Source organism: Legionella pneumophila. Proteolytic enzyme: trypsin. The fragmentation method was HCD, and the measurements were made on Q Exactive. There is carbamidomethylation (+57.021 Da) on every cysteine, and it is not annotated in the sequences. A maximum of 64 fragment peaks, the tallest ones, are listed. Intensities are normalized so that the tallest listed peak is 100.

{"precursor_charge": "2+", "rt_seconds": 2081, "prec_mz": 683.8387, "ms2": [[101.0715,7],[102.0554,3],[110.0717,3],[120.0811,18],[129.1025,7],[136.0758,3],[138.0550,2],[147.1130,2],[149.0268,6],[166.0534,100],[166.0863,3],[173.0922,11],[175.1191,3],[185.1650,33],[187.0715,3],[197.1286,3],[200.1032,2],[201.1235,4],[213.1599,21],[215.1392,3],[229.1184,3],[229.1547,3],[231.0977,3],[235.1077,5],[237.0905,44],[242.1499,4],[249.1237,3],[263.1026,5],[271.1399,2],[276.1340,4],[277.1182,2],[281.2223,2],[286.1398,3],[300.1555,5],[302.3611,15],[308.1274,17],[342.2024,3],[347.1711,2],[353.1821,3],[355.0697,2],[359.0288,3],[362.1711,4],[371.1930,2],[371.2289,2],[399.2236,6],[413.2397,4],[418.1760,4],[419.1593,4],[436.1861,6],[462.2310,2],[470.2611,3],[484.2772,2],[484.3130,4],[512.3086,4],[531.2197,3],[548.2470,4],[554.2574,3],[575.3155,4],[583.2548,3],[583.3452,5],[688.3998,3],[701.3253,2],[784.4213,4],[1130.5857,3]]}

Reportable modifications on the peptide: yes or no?
Yes, modified as follows: oxidation on M13.

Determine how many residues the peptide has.
Residue count: 13.

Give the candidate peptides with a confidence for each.
LVEGLANSFQAAM(ox)
Reliability: 99%
Other possibilities: none close

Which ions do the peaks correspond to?
166.0534 y1; 237.0905 y2; 308.1274 y3; 436.1861 y4; 583.2548 y5; 213.1599 b2; 342.2024 b3; 399.2236 b4; 512.3086 b5; 583.3452 b6; 784.4213 b8; 1130.5857 b11; 173.0922 y2-CH4SO; 418.1760 y4-H2O; 419.1593 y4-NH3; 185.1650 a2; 371.2289 a4; 484.3130 a5; 187.0715 internal-EG; 200.1032 internal-QA; 201.1235 internal-VE-CO; 229.1184 internal-VE; 235.1077 internal-SF; 242.1499 internal-GLA; 271.1399 internal-QAA; 276.1340 internal-FQ; 286.1398 internal-VEG; 300.1555 internal-EGL; 347.1711 internal-FQA; 371.1930 internal-EGLA; 101.0715 imm Q; 102.0554 imm E; 120.0811 imm F

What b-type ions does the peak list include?
b2, b3, b4, b5, b6, b8 and b11.